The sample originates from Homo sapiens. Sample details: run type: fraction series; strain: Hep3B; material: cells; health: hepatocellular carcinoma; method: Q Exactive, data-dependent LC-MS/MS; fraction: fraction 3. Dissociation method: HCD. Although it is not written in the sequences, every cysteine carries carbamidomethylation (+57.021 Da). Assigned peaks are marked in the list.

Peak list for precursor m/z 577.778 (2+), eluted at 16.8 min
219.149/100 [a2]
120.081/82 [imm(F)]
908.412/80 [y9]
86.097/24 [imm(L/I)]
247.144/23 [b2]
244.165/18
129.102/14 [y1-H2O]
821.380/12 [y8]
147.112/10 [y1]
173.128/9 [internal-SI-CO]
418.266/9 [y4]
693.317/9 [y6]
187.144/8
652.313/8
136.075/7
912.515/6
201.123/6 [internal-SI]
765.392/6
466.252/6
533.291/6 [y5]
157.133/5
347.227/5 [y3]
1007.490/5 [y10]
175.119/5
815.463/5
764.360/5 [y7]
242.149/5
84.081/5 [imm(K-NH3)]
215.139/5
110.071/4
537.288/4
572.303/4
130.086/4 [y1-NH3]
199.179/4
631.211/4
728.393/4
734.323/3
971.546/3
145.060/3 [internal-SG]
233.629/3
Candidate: FVSGACDASIK, probability 0.99
Modifications: only the fixed ones; Formula: C49H79N13O17S; Calculated mass: 1153.5438 Da; Bonds covered: 9 of 10; From protein: Guanine nucleotide-binding protein G(I)/G(S)/G(T) subunit beta-2 (GNB2, P62879); Species: Homo sapiens; Precursor neutral mass: 1153.541 Da; Residues whose order the peaks leave open: S9-I10